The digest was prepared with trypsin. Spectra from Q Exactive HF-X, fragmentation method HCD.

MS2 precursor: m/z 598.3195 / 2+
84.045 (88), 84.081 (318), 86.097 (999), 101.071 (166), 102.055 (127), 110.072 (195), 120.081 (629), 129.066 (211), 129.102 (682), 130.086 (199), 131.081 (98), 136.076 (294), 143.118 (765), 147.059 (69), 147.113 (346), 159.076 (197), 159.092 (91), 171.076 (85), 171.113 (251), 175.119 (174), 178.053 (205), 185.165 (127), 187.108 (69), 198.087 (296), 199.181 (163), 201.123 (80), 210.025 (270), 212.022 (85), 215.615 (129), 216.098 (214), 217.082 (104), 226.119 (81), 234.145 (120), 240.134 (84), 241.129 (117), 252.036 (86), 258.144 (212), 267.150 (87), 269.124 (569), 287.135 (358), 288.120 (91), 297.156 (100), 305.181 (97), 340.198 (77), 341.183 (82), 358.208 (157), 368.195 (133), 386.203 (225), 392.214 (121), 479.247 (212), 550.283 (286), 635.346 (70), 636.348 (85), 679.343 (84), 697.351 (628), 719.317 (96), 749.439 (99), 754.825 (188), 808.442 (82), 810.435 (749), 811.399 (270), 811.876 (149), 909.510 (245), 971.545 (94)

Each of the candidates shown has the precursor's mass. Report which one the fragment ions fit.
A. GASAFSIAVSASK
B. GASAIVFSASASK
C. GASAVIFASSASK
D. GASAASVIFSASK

C.

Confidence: 99%
Ion assignments:
84.081: imm K-NH3
86.097: imm L/I
101.071: a2
120.081: imm F
129.066: b2
129.102: y1-H2O
130.086: y1-NH3
131.081: int. AS-CO
143.118: int. AV-CO
147.113: y1
159.076: int. AS
171.113: int. AV
198.087: b3-H2O
216.098: b3
234.145: y2
240.134: int. SAV-H2O
258.144: int. SAV
269.124: b4-H2O
287.135: b4
305.181: y3
358.208: a5
368.195: b5-H2O
386.203: b5
392.214: y4
479.247: y5
550.283: y6
679.343: y7-H2O
697.351: y7
810.435: y8
909.510: y9